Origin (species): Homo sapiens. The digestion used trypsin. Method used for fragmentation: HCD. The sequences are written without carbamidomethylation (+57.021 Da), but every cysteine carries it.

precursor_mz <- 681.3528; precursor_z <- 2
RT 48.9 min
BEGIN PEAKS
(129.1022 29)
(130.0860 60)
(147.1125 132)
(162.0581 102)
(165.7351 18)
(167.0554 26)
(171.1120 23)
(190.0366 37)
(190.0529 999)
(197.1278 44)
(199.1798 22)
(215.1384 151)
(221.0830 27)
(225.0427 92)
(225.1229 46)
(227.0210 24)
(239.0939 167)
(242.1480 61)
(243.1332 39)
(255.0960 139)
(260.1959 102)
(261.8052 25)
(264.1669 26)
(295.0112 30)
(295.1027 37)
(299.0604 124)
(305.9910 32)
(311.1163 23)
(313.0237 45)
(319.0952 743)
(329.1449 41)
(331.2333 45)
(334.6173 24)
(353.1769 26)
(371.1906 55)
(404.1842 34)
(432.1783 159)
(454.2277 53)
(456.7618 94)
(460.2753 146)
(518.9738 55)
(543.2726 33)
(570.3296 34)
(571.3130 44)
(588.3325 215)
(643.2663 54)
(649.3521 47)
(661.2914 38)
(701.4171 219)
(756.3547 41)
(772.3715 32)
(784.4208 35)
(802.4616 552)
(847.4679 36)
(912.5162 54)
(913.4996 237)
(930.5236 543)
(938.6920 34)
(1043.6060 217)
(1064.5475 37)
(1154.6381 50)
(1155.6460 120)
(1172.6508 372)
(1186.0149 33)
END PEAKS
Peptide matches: {"(ac)-M(ox)ELQTLQEALK": 0.99}
Elemental formula: C58H100N14O21S
Calculated monoisotopic mass: 1360.6908 Da
Precursor error: +0.2 ppm
Bond coverage: 10 of 10
Precursor neutral mass: 1360.691 Da
Order taken from the database: none
What each peak is:
* 129.1022 = y1-H2O
* 130.0860 = y1-NH3
* 147.1125 = y1
* 162.0581 = a1
* 190.0529 = b1
* 197.1278 = int TL-H2O
* 215.1384 = int TL
* 225.1229 = int EL-H2O
* 242.1480 = int LQ
* 243.1332 = int EL
* 255.0960 = b2-CH4SO
* 260.1959 = y2
* 319.0952 = b2
* 329.1449 = int QEA
* 331.2333 = y3
* 371.1906 = int ELQ
* 404.1842 = a3
* 432.1783 = b3
* 456.7618 = y8-H2O++
* 460.2753 = y4
* 571.3130 = y5-NH3
* 588.3325 = y5
* 649.3521 = precursor-CH4SO++
* 701.4171 = y6
* 756.3547 = b6-H2O
* 802.4616 = y7
* 912.5162 = y8-H2O
* 913.4996 = y8-NH3
* 930.5236 = y8
* 1043.6060 = y9
* 1154.6381 = y10-H2O
* 1172.6508 = y10